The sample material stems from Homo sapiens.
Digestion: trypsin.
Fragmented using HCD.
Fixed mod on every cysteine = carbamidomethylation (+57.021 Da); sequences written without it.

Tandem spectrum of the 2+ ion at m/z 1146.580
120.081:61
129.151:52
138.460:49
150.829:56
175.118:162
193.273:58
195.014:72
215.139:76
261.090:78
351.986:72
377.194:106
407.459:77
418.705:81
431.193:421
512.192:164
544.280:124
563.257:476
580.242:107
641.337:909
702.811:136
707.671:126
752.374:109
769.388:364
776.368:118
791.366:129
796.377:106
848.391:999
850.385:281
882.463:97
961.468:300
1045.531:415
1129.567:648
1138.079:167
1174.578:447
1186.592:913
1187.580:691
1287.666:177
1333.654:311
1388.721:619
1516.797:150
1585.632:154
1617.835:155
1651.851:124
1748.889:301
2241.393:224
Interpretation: AVMEIMTKTIEYLQPNPASR, high, 90%
Modifications: none | Molecular formula: C100H166N26O31S2 | Matched intensity: 44% | Bond coverage: 13 of 19 | Source protein: Endophilin-A1 (SH3GL2, Q99962) | Position in protein: 46-65 | Protein's organism: Homo sapiens | Residues whose order the peaks leave open: A1-E4, N16-S19
Matched peaks:
120.081:61 [unassigned]
129.151:52 [unassigned]
138.460:49 [unassigned]
150.829:56 [unassigned]
175.118:162 [y1+]
193.273:58 [unassigned]
195.014:72 [unassigned]
215.139:76 [int(TI)]
261.090:78 [int(ME)]
351.986:72 [unassigned]
377.194:106 [unassigned]
407.459:77 [unassigned]
418.705:81 [unassigned]
431.193:421 [b4+]
512.192:164 [unassigned]
544.280:124 [b5+]
563.257:476 [unassigned]
580.242:107 [unassigned]
641.337:909 [y6+]
702.811:136 [unassigned]
707.671:126 [unassigned]
752.374:109 [y7-NH3+]
769.388:364 [y7+]
776.368:118 [b7+]
791.366:129 [unassigned]
796.377:106 [unassigned]
848.391:999 [unassigned]
850.385:281 [unassigned]
882.463:97 [y8+]
961.468:300 [unassigned]
1045.531:415 [y9+]
1129.567:648 [unassigned]
1138.079:167 [prec-NH3++]
1174.578:447 [y10+]
1186.592:913 [unassigned]
1187.580:691 [unassigned]
1287.666:177 [y11+]
1333.654:311 [unassigned]
1388.721:619 [y12+]
1516.797:150 [y13+]
1585.632:154 [unassigned]
1617.835:155 [y14+]
1651.851:124 [b14+]
1748.889:301 [b15+]
2241.393:224 [unassigned]